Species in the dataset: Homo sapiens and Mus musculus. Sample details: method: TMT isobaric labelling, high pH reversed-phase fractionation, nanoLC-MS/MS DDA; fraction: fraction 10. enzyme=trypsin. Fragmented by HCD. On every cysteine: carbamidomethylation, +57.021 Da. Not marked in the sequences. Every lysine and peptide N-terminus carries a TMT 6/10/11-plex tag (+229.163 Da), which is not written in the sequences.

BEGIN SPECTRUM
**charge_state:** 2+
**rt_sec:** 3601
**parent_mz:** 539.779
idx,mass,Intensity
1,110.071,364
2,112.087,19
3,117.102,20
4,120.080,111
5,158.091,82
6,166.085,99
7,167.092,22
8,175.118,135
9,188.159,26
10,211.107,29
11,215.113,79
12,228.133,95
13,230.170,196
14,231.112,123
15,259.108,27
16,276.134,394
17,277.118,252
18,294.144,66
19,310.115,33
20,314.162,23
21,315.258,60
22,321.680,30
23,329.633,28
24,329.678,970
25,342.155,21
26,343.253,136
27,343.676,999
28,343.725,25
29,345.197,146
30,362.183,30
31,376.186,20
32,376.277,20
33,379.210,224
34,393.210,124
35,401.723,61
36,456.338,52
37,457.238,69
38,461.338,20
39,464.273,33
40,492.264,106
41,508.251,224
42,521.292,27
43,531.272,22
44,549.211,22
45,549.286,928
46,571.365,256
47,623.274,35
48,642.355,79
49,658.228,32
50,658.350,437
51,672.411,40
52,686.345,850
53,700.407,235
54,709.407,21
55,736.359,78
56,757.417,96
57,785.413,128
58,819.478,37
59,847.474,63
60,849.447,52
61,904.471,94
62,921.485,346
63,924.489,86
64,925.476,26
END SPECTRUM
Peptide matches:
* DFGHVQF - 98%
Elemental formula: C48[13C]4H72N11[15N]O13
Monoisotopic mass: 1077.5446 Da
Bonds covered: 6 of 6
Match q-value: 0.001
Measured neutral mass: 1077.543 Da
Order taken from the database: none
Labelled peaks: 110.071 = H immonium | 120.080 = F immonium | 166.085 = y1 | 228.133 = internal VQ | 230.170 = whole tag | 276.134 = y2-18 | 277.118 = y2-17 | 294.144 = y2 | 342.155 = internal FGH | 343.676 = b4^2 | 345.197 = b1 | 376.186 = y3-17 | 393.210 = y3 | 457.238 = b6^2 | 464.273 = a2 | 492.264 = b2 | 521.292 = a3 | 549.286 = b3 | 658.350 = a4 | 686.345 = b4 | 757.417 = a5 | 785.413 = b5